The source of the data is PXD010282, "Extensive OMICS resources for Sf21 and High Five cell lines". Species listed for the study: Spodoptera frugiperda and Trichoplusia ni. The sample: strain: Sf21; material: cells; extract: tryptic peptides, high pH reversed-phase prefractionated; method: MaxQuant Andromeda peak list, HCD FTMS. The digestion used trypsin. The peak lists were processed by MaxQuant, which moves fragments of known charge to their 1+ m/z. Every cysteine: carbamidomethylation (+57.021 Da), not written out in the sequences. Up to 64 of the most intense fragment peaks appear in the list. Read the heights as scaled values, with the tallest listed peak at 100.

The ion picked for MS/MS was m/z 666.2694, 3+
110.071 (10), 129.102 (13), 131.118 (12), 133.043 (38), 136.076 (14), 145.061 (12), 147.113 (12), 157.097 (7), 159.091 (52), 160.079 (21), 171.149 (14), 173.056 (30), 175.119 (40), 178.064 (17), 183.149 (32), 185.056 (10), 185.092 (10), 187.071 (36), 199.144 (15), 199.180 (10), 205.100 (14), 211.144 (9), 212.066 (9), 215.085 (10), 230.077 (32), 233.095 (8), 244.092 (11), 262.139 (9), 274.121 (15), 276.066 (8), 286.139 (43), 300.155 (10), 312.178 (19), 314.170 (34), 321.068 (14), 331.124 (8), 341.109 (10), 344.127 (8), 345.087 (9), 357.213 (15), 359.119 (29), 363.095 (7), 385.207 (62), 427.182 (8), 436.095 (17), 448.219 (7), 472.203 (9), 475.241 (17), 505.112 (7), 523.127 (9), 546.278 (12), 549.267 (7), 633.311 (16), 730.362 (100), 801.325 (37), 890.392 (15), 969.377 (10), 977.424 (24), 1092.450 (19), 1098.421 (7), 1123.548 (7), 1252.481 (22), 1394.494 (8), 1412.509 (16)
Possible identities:
- DGGELLCCDSCPSAYHR, confident
Molecular formula: C79H121N25O30S3
Calculated monoisotopic mass: 1995.7873 Da
Precursor mass error: -0.5 ppm
Intensity explained: 49%
Cleavages seen: 15 of 16
Residues whose order the peaks leave open: D1-G2
Marked peaks: 730.362 (y6), 175.119 (y1), 133.043 (immonium C(cam)), 230.077 (b3), 173.056 (b2), 359.119 (b4), 977.424 (y8), 1252.481 (y10), 312.178 (y2), 1092.450 (y9), 475.241 (y3), 436.095 (internal CCD), 1412.509 (y11), 633.311 (y5), 890.392 (y7), 136.076 (immonium Y), 546.278 (y4), 145.061 (a2), 244.092 (internal GGE), 110.071 (immonium H), 300.155 (internal GEL), 341.109 (b4-H2O), 345.087 (internal CDS-H2O), 472.203 (b5), 212.066 (b3-H2O), 523.127 (internal CCDS), 331.124 (a4), 1394.494 (y11-H2O), 363.095 (internal CDS)